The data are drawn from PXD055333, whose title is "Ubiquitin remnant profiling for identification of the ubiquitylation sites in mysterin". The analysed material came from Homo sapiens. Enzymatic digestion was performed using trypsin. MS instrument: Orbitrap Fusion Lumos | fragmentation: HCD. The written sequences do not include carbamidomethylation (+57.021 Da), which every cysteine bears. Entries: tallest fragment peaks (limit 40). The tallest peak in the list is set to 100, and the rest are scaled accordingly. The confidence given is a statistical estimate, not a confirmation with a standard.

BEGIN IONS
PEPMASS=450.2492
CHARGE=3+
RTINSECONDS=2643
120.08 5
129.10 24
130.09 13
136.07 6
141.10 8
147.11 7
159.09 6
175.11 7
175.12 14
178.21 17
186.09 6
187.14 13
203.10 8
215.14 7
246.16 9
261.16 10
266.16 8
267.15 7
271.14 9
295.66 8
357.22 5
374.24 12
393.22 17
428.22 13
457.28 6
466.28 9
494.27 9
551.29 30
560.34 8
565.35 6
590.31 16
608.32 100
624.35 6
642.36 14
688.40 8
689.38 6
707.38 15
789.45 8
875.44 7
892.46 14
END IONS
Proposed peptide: LTK(gg)GQVGGTFAR
Assignment confidence: confident, 99%
Modifications: a diglycine remnant of ubiquitin on K3
Chemical formula: C58H97N19O18
Precursor mass error: -0.1 ppm
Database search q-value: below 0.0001
Protein's organism: Homo sapiens
Measured neutral mass: 1347.726 Da
Fragment assignments:
120.08 → imm(F)
175.12 → y(1)
186.09 → GQ internal
187.14 → a(2)
215.14 → b(2)
246.16 → y(2)
267.15 → y(5)-H2O^2
295.66 → y(6)-H2O^2
393.22 → y(3)
428.22 → K(gg)GQ internal
457.28 → b(3)
494.27 → y(4)
551.29 → y(5)
590.31 → y(6)-H2O
608.32 → y(6)
624.35 → b(5)-H2O
642.36 → b(5)
707.38 → y(7)
892.46 → y(9)